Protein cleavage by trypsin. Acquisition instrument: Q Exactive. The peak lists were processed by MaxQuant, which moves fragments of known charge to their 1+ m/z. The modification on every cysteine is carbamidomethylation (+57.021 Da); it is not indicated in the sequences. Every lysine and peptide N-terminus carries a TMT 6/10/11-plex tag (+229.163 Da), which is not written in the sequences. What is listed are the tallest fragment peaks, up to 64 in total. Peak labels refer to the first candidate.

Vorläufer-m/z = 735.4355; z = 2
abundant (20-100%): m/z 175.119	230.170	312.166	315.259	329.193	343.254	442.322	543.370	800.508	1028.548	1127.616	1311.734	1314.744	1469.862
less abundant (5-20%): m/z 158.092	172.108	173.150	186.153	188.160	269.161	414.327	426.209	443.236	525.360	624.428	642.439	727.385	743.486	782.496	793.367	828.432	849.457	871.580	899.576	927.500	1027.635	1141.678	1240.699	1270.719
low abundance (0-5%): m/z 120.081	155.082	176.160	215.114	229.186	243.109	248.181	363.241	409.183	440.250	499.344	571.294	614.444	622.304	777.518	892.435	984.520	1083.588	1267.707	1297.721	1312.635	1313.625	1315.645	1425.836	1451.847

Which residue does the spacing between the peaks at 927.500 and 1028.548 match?
A difference of 101.048 is observed; it matches threonine (T), residue mass 101.048.

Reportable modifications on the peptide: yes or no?
None.

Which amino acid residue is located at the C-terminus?
That is arginine (R).

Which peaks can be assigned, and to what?
y_1 +R 175.119, y_3 +PG 329.193, y_4 +N 443.236, y_5 +Q 571.294, y_7 +GV 727.385, y_8 +T 828.432, y_9 +V 927.500, y_10 +T 1028.548, y_11 +V 1127.616, b_1 +L 343.254, b_2 +V 442.322, b_3 +T 543.370, b_4 +V 642.439, b_5 +T 743.486, b_6 +G 800.508, b_7 +V 899.576, b_8 +Q 1027.635, b_9 +N 1141.678, y_1-NH3 158.092, y_2-NH3 215.114, y_3-NH3 312.166, y_4-NH3 426.209, b_3-H2O 525.360, b_4-H2O 624.428, b_6-H2O 782.496, a_1 315.259, a_2 414.327, a_4 614.444, a_7 871.580, p 1469.862, PG internal 155.082, QN internal 243.109, intact tag 230.170

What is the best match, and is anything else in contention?
LVTVTGVQNPGR (confidence 99%)

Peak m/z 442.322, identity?
The peak at m/z 442.322 is b_2: the first 2 residues (LV), charge 1+.

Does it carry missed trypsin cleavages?
Count: 0.

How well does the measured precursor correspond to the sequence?
Expected m/z 735.4355; deviation 0.0 ppm.